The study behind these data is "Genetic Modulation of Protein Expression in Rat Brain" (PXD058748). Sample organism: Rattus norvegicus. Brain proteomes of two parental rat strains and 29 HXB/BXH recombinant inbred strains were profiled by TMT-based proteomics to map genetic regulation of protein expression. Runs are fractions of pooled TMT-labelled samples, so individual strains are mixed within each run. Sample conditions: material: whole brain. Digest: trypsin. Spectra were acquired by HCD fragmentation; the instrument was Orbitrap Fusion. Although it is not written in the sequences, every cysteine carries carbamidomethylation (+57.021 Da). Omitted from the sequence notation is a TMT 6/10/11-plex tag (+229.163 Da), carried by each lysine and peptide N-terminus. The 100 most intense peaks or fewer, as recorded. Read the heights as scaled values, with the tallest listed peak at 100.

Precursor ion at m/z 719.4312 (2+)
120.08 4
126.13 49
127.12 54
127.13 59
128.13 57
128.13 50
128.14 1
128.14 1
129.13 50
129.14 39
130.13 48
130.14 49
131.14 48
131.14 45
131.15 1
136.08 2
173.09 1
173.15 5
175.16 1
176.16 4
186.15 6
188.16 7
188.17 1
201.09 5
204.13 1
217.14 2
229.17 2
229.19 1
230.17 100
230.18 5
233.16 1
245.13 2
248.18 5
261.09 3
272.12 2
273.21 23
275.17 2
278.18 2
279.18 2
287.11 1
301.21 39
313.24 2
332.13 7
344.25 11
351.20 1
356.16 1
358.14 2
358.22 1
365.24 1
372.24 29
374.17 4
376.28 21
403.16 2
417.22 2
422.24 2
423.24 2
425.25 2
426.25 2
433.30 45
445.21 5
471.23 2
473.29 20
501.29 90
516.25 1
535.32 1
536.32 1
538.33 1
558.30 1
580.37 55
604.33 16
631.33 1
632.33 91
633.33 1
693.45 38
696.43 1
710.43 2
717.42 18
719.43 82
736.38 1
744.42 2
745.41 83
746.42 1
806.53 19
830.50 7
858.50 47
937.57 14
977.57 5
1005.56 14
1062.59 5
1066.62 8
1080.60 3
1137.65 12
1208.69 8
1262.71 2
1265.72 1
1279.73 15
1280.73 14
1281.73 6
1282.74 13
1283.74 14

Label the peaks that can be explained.
y1+ +K (376.28), y2+ +G (433.30), y3+ +F (580.37), y4+ +L (693.45), y5+ +L (806.53), y6+ +M (937.57), y7+ +E (1066.62), y8+ +A (1137.65), b1+ +A (301.21), b2+ +A (372.24), b3+ +E (501.29), b4+ +M (632.33), b5+ +L (745.41), b6+ +L (858.50), b7+ +F (1005.56), b8+ +G (1062.59), a1+ (273.21), a2+ (344.25), a3+ (473.29), a4+ (604.33), a5+ (717.42), a6+ (830.50), a7+ (977.57), prec-H2O++ (710.43), prec++ (719.43), int. AE-CO (173.09), int. AE (201.09), int. ML-CO (217.14), int. ML (245.13), int. EM (261.09), int. AEM (332.13), int. EML-H2O (356.16), int. MLL (358.22), int. EML (374.17), int. AEML (445.21), imm F (120.08), cleaved tag (230.17), reporter (126.13), reporter (127.12), reporter (127.13), reporter (128.13), reporter (128.13), reporter (128.14), reporter (128.14), reporter (129.13), reporter (129.14), reporter (130.13), reporter (130.14), reporter (131.14), reporter (131.14), reporter (131.15), b4+ 13C (633.33), b5+ 13C (746.42)

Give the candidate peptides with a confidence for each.
- AAEMLLFGK, 99%

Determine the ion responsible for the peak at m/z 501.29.
The ion b3+ accounts for m/z 501.29: the first 3 residues (AAE), charge 1+.